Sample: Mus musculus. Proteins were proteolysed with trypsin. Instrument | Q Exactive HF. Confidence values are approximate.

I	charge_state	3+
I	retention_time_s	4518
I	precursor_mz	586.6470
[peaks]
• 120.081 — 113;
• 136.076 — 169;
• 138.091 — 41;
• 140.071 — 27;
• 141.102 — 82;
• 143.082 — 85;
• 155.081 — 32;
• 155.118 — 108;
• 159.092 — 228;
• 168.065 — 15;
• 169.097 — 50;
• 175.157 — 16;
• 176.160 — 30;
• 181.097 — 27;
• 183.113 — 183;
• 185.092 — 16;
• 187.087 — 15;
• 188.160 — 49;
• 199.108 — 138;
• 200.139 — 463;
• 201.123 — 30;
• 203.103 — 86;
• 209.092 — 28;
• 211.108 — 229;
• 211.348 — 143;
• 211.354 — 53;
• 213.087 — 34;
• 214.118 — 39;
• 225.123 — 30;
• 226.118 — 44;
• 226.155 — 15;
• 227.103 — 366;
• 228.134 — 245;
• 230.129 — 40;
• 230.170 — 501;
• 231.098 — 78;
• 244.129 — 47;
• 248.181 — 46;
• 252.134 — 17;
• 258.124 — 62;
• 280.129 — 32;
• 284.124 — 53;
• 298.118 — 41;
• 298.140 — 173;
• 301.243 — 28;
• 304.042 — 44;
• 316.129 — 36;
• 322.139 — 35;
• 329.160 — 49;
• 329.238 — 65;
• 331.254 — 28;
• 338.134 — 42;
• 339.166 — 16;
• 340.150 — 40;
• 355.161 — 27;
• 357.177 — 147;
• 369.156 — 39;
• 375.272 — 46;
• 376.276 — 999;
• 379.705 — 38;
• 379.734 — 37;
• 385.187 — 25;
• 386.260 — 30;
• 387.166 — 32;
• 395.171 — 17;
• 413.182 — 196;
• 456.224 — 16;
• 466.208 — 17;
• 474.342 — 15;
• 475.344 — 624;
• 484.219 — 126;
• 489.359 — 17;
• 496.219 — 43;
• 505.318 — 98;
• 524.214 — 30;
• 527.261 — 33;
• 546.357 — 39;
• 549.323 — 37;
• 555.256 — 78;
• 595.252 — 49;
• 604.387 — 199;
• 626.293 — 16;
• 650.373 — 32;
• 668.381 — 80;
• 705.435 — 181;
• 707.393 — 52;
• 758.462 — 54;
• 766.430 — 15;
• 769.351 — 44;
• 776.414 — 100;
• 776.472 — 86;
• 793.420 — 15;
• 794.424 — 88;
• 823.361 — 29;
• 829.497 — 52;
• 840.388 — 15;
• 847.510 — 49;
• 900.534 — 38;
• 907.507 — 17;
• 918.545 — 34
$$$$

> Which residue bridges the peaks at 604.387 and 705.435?
Subtraction gives 101.048, which matches the residue mass of threonine (T) (101.048).

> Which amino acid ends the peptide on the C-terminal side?
Lysine, written K.

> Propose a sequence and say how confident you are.
NLEPEWAAAATEVK[TMT6plex]
Match confidence: 99%

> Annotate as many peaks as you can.
y1 376.276; y2 475.344; tag ion 230.170; a2 200.139; internal-EP 227.103; b2 228.134; b2-NH3 211.108; imm(W) 159.092; y3 604.387; internal-PEW 413.182; y4 705.435; b3 357.177; internal-EP-CO 199.108; internal-PEWA 484.219; internal-TE-CO 203.103; y5 776.472; internal-AA 143.082; internal-PEWAA 555.256; internal-TE 231.098; internal-WA 258.124; y5-H2O 758.462; y6-H2O 829.497; internal-WAA 329.160; y6 847.510; internal-AAT 244.129; b6 769.351; internal-AAT-H2O 226.118; internal-EW-H2O 298.118; internal-WA-CO 230.129; b3-NH3 340.150; internal-EWA-H2O 369.156; internal-AAA 214.118; y7-H2O 900.534; y5-H2O 2+ 379.734; internal-EW 316.129; internal-TE-H2O 213.087; y7 918.545; internal-EWA 387.166; b7-NH3 823.361; internal-EP-H2O 209.092; internal-PEW-H2O 395.171; internal-PEWAAA 626.293; b3-H2O 339.166; b7 840.388

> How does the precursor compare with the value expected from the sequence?
Against the calculated m/z of 586.6472, the error is -0.4 ppm.

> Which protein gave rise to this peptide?
Protein disulfide-isomerase A6 (Pdia6, Q922R8), residues 195 to 208.